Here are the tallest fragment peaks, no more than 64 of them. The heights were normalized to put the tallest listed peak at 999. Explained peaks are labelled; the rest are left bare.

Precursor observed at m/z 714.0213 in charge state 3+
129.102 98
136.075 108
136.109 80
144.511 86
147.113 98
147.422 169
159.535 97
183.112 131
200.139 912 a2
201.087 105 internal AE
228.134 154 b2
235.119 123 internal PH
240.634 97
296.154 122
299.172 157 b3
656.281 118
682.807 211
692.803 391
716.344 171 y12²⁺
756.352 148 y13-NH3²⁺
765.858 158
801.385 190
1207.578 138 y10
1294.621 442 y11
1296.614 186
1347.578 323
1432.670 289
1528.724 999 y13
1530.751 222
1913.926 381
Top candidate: NLAEIAPHSEVESAMLSWR 90%
Modifications: none; Calculated monoisotopic mass: 2139.0419 Da; Error: +0.1 ppm; Matched intensity: 49%; Bond coverage: 6 of 18; Precursor neutral mass: 2139.042 Da; Residues the ladder does not order: N1-L2, E4-A6, E10-R19

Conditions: Species in the dataset: Spodoptera frugiperda and Trichoplusia ni. Sample details: strain: High Five; material: cells; extract: tryptic peptides, high pH reversed-phase prefractionated; method: MaxQuant Andromeda peak list, HCD FTMS. Digestion was done with trypsin. These are deconvoluted peaks, so an ion of higher charge, the precursor included, can appear at its 1+ m/z.